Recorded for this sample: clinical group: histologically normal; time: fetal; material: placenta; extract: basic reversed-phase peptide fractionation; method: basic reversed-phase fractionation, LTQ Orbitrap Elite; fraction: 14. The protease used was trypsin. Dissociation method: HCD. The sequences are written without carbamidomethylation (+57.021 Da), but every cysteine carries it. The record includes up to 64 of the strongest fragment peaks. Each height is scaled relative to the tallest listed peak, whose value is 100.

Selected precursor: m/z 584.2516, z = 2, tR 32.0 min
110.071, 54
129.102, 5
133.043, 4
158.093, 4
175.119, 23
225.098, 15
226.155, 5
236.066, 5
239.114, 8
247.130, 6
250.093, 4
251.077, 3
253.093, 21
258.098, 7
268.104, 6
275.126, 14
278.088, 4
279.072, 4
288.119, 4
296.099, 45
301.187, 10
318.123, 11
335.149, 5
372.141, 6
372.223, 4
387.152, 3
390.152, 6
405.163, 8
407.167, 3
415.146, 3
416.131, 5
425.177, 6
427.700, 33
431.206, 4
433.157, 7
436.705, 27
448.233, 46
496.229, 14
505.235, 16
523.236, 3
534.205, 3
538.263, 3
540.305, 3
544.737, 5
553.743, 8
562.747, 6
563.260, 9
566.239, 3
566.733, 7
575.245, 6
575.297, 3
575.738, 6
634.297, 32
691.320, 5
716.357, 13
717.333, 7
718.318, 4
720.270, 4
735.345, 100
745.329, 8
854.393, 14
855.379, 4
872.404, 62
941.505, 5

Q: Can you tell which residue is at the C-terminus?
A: R = arginine.

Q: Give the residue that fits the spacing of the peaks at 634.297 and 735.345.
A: Gap of 101.048 observed, consistent with residue mass 101.048 for threonine (T).

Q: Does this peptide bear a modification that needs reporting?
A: Yes, this peptide carries carbamylation on the N-terminus.

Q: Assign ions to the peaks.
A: 175.12 -> y1 +R, 335.15 -> y2 +C, 448.23 -> y3 +L, 563.26 -> y4 +D, 634.30 -> y5 +A, 735.35 -> y6 +T, 872.40 -> y7 +H, 436.71 -> y7^2, 505.24 -> y8^2 +H, 296.10 -> b2 +(+43.01)-DH, 433.16 -> b3 +H, 534.21 -> b4 +T, 720.27 -> b6 +AD, 158.09 -> y1-NH3, 318.12 -> y2-NH3, 431.21 -> y3-NH3, 717.33 -> y6-H2O, 718.32 -> y6-NH3, 854.39 -> y7-H2O, 855.38 -> y7-NH3, 427.70 -> y7-H2O^2, 496.23 -> y8-H2O^2, 278.09 -> b2-H2O, 415.15 -> b3-H2O, 268.10 -> a2, 405.16 -> a3, 575.25 -> p-H2O^2, 575.74 -> p-NH3^2, 239.11 -> HT internal, 247.13 -> HH-CO internal, 275.13 -> HH internal, 288.12 -> TAD internal, 425.18 -> HTAD internal, 110.07 -> imm(H), 133.04 -> imm(C(cam))

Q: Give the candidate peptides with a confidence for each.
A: (+43.01)-DHHTADLCR (99%)

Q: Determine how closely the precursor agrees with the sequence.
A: The calculated m/z is 584.2516, so the error is 0.0 ppm.

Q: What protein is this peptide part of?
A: Protein-glutamine gamma-glutamyltransferase 2 (TGM2, P21980), residues 20 to 28.